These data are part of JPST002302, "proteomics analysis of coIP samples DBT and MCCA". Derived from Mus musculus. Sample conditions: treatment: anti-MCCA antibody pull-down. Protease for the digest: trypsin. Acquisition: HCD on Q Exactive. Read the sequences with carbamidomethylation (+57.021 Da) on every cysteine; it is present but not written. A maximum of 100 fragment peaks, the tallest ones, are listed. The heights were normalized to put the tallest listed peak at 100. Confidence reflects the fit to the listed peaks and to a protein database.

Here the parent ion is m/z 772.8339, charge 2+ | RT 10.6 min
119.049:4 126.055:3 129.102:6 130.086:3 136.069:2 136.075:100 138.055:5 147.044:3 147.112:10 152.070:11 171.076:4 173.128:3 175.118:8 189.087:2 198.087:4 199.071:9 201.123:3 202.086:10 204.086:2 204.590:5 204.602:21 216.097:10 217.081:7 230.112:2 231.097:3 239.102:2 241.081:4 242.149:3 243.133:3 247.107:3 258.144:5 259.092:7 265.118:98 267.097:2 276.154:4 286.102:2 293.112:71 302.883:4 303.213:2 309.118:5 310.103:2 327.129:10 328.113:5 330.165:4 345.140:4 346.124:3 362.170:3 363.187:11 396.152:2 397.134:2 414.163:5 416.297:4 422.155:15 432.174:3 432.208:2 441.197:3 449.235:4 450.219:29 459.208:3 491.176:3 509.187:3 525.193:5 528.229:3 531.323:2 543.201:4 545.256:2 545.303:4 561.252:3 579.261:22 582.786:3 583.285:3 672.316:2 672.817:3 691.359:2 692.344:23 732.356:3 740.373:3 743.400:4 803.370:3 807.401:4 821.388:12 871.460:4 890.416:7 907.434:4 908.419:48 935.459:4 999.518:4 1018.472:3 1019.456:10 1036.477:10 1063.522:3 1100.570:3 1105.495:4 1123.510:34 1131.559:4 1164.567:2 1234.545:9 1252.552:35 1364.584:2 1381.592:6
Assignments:
- 147.11: y1
- 276.15: y2
- 363.19: y3
- 450.22: y4
- 579.26: y5
- 692.34: y6
- 821.39: y7
- 908.42: y8
- 1036.48: y9
- 1123.51: y10
- 1252.55: y11
- 1381.59: y12
- 293.11: b2
- 422.16: b3
- 509.19: b4
- 129.10: y1-H2O
- 130.09: y1-NH3
- 258.14: y2-H2O
- 432.21: y4-H2O
- 561.25: y5-H2O
- 803.37: y7-H2O
- 890.42: y8-H2O
- 1018.47: y9-H2O
- 1019.46: y9-NH3
- 1105.50: y10-H2O
- 1234.55: y11-H2O
- 491.18: b4-H2O
- 265.12: a2
- 189.09: internal ES-CO
- 198.09: internal SQ-H2O
- 199.07: internal ES-H2O
- 216.10: internal SQ
- 217.08: internal ES
- 231.10: internal EE-CO
- 241.08: internal EE-H2O
- 243.13: internal EL
- 259.09: internal EE
- 327.13: internal ESQ-H2O
- 328.11: internal EES-H2O
- 330.17: internal SEL
- 345.14: internal ESQ
- 346.12: internal EES
- 432.17: internal ESQS
- 459.21: internal SELE
- 136.08: imm. Y
First choice: YEESQSELESSQ[Deamidated]K (confident)
Mods: deamidation on Q12 | Elemental formula: C63H97N15O30 | Error: +0.4 ppm | Intensity explained: 76% | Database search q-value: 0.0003 | Neutral mass: 1543.653 Da | Residues whose order the peaks leave open: none